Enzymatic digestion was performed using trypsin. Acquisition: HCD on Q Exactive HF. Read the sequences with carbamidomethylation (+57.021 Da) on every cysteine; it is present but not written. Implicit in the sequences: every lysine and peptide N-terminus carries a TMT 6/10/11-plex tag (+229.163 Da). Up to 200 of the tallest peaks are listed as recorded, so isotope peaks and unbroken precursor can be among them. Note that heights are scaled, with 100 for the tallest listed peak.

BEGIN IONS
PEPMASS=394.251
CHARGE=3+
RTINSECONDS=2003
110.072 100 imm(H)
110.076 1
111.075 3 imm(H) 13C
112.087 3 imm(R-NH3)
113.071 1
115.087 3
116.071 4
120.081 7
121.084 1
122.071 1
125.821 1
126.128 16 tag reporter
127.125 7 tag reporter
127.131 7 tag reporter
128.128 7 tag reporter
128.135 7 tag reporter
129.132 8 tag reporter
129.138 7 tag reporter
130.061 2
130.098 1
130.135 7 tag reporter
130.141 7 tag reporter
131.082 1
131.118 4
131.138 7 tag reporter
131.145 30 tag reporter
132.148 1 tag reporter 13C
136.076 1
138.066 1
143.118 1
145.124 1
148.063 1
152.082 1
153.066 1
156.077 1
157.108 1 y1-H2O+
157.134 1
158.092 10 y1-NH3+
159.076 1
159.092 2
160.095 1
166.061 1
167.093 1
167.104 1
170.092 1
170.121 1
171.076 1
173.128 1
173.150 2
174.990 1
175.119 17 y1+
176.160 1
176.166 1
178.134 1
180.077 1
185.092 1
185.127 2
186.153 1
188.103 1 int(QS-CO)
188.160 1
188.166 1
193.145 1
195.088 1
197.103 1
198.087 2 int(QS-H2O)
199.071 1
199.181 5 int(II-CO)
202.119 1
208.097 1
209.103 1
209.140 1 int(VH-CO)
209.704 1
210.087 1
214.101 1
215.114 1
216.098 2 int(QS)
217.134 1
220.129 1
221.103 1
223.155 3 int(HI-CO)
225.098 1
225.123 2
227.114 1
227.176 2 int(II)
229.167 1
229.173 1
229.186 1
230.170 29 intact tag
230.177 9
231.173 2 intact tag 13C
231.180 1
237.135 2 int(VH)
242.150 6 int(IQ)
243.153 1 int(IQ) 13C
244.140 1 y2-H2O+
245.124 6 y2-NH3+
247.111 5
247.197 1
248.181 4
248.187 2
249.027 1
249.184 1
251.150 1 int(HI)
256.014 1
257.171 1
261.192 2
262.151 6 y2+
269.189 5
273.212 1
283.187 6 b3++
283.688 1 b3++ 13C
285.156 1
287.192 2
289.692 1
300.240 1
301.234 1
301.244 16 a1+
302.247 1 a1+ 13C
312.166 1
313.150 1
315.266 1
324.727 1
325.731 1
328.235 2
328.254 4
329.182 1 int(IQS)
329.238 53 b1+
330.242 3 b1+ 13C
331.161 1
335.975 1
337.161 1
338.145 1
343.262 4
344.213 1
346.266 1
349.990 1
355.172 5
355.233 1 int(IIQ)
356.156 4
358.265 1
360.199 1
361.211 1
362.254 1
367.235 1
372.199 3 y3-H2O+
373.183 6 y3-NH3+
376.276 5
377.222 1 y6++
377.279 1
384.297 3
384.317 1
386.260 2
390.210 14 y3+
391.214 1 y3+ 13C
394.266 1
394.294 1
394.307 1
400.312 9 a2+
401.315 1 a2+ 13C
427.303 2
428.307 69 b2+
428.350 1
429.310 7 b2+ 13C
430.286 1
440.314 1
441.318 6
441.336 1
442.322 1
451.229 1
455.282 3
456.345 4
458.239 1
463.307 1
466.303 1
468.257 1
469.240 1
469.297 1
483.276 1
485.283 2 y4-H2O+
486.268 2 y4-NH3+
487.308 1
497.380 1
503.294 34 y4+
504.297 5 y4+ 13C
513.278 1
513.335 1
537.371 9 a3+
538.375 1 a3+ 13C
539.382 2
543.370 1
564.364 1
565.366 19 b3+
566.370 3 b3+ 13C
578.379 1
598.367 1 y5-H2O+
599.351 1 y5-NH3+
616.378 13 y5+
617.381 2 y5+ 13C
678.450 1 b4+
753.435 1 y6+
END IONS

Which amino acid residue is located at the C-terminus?
R, arginine.

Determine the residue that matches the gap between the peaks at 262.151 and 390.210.
Spacing 128.059 -> glutamine (Q), residue mass 128.059.

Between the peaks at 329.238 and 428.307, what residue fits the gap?
The gap amounts to 99.069; the matching residue is valine (V) at residue mass 99.068.

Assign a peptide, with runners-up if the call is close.
VVHIIQSR
ID confidence: 99%

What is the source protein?
Bromodomain-containing protein 4 (BRD4, O60885), residues 633 to 640; number of other genes with the same peptide: 2.

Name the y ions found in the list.
y1, y2, y3, y4, y5 and y6.